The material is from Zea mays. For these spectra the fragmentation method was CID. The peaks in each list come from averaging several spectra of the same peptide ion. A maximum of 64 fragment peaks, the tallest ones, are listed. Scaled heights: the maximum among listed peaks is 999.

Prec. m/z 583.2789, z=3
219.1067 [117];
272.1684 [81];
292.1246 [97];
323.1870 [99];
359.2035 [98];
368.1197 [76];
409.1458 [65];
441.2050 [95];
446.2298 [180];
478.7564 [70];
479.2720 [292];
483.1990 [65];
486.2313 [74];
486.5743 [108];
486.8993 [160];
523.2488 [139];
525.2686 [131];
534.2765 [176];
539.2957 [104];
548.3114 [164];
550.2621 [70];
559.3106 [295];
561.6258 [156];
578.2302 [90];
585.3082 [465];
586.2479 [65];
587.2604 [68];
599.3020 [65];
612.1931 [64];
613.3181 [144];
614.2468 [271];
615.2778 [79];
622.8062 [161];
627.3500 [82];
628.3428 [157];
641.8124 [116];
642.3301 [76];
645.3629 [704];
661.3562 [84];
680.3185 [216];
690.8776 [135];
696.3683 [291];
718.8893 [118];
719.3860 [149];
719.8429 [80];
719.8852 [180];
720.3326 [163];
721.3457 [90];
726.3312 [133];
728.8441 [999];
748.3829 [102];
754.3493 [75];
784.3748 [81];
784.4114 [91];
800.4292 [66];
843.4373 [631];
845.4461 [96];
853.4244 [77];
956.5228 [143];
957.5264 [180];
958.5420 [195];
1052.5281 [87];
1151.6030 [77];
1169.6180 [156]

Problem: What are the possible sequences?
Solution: YQPDC(cam)QIFHLSSPR (99%)

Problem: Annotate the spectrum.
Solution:
272.1684: y2+
292.1246: b2+
359.2035: y3+
446.2298: y4+
486.2313: y12+++
486.5743: y12+++ isotope
534.2765: y9-NH3++
559.3106: y5+
586.2479: b9-H2O++
614.2468: internal PDC(cam)QI
622.8062: y10++
680.3185: y11++
696.3683: y6+
719.8429: y12-H2O++
720.3326: y12-NH3++
728.8441: y12++
843.4373: y7+
956.5228: y8+